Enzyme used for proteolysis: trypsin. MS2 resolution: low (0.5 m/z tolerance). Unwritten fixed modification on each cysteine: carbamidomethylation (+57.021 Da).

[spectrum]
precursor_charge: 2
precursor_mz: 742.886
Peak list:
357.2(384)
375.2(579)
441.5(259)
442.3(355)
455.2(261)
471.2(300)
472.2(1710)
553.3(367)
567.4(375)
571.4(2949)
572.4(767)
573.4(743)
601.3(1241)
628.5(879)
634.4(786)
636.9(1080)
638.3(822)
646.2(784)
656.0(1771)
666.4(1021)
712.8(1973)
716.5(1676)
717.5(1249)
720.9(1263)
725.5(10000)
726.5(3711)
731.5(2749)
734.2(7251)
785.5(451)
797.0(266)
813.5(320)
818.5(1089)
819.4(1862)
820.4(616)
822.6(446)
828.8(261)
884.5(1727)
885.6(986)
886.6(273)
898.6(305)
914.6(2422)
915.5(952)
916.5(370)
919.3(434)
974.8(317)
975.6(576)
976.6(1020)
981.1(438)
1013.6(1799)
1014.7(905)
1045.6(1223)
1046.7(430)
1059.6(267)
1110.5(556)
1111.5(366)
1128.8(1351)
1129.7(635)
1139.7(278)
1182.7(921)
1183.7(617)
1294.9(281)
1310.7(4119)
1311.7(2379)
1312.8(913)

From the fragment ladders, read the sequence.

Neutral mass 1483.757 Da (precursor m/z 742.886, 2+).

y ladder from the C-terminus, baseline water + proton = 19.018:
y? 571.4: +552.4 = unidentified residues
y? 813.5: +242.1 = a gap (could be E + L/I, or K/Q + N, in either order)
y? 884.5: +71.0 = A
y? 1013.6: +129.1 = E
y? 1128.8: +115.2 = D
MH+ exceeds the last y ion by 356.0, corresponding to unidentified residues

The b-ion series, read from the N-terminus, with a start of 1.007 (one proton):
b? 357.2: +356.2 = unidentified residues
b? 472.2: +115.0 = D
b? 601.3: +129.1 = E
b? 785.5: +184.2 = a gap (could be A + L/I, or P + S, in either order)
b? 914.6: +129.1 = E
b? 1045.6: +131.0 = M
b? 1182.7: +137.1 = H
b? 1310.7: +128.0 = K/Q
From the end of the b ladder to the whole peptide (MH+, less water): 156.1 = R

Given the precursor mass, the b ion at 785.5 and the y ion at 813.5 break bonds that are 113.2 apart: L/I

That gives [356.2]DEALEMH(K/Q)R; these steps do not settle the rest. L stands for leucine or isoleucine, which have the same mass.

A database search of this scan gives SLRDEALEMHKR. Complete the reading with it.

Gap 356.2 -> SLR (356.217)
The peptide's calculated mass is 1483.757 Da.

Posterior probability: 0.99
Ions assigned:
parent-H2O++	734.2
b11	1310.7
y4	571.4
b8	914.6
b11 iso1	1311.7
y8	1013.6
b11++	656.0
y7	884.5
b4	472.2
y9	1128.8
b5	601.3
b9	1045.6
y7 iso1	885.6
b8 iso1	915.5
b10	1182.7
y8 iso1	1014.7
y4 iso1	572.4
y9 iso1	1129.7
b10 iso1	1183.7
y9-H2O	1110.5
b7	785.5
b9 iso1	1046.7
b3	357.2
y4-H2O	553.3
y6	813.5
b4-NH3	455.2